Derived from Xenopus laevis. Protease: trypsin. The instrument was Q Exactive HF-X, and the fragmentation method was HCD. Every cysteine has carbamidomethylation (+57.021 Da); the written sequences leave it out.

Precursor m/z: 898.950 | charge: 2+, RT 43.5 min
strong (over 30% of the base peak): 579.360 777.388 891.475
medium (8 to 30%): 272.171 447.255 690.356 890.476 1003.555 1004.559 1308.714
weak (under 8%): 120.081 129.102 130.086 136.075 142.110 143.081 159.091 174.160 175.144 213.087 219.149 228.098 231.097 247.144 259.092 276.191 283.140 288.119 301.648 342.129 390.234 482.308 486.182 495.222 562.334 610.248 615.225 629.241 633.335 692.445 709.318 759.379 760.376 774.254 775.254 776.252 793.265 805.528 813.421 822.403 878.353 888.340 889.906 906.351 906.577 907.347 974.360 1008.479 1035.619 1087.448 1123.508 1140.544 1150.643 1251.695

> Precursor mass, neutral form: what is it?
Applying (m/z − 1.00728) × 2 yields 1795.885 Da.

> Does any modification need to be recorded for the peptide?
No.

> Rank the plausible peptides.
EETEGTDETLIPPIPR
Estimated probability: 99%

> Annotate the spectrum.
579.360 y5, 272.171 y2, 1308.714 y12, 692.445 y6, 906.577 y8, 1150.643 y10, 805.528 y7, 342.129 b3-H2O, 231.097 a2, 562.334 y5-NH3, 1035.619 y9, 259.092 b2, 1251.695 y11, 629.241 b6-H2O, 974.360 b9-H2O, 482.308 y4, 1087.448 b10-H2O, 288.119 internal TEG

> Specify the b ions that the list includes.
b2.